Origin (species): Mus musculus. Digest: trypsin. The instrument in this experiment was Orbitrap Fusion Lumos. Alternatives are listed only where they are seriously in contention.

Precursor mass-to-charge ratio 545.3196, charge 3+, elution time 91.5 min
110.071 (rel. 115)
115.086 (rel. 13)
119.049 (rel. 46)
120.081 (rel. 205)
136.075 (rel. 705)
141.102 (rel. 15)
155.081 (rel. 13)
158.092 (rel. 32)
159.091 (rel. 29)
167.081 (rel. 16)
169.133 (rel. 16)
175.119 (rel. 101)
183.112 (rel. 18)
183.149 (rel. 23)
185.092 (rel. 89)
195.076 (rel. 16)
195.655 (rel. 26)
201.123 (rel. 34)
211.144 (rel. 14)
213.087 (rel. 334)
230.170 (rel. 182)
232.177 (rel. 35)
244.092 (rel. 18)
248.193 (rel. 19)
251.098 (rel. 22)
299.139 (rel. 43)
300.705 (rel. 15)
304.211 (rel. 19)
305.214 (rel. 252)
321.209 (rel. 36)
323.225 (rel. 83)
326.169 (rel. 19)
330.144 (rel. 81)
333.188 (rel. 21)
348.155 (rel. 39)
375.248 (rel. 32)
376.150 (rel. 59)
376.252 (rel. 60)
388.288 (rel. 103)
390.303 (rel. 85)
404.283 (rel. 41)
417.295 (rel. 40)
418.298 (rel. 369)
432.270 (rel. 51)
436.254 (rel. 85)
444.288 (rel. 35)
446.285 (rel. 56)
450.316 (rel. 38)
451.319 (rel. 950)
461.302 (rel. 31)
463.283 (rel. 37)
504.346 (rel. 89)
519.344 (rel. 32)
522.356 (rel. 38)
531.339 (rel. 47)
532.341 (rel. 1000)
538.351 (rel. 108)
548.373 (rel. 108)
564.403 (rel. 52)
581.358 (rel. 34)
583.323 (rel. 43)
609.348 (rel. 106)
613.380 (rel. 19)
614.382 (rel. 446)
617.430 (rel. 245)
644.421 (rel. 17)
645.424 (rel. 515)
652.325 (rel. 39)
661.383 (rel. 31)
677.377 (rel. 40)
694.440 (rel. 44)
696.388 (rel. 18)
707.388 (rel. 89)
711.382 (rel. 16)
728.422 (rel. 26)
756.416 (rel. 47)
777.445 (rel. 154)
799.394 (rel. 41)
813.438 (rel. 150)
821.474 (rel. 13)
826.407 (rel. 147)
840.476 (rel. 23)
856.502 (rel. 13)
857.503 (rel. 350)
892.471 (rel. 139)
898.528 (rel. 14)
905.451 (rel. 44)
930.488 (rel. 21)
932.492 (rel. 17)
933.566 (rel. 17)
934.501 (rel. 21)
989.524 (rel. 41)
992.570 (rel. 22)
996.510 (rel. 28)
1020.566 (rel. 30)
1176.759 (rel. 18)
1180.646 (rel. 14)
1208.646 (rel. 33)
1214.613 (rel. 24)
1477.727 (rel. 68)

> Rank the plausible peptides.
(tmtpro)-LNLPDYYK(tmtpro), probability 0.99

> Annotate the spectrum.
{"y1": 451.319, "y2": 614.382, "y3": 777.445, "y4": 892.471, "y5": 989.524, "b1": 418.298, "b2": 532.341, "b3": 645.424, "b5": 857.503, "b6": 1020.566, "b5-NH3": 840.476, "a1": 390.303, "a2": 504.346, "a3": 617.430, "a6": 992.570, "internal LP-CO": 183.149, "internal PD-CO": 185.092, "internal LP": 211.144, "internal PD": 213.087, "internal LPD": 326.169, "internal PDY": 376.150, "immonium Y": 136.075, "cleaved tag": 305.214}

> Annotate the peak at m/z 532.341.
The peak at m/z 532.341 is b2: the first 2 residues (LN), charge 1+.

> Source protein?
Bromodomain-containing protein 4 (Brd4, Q9ESU6), residues 92 to 99.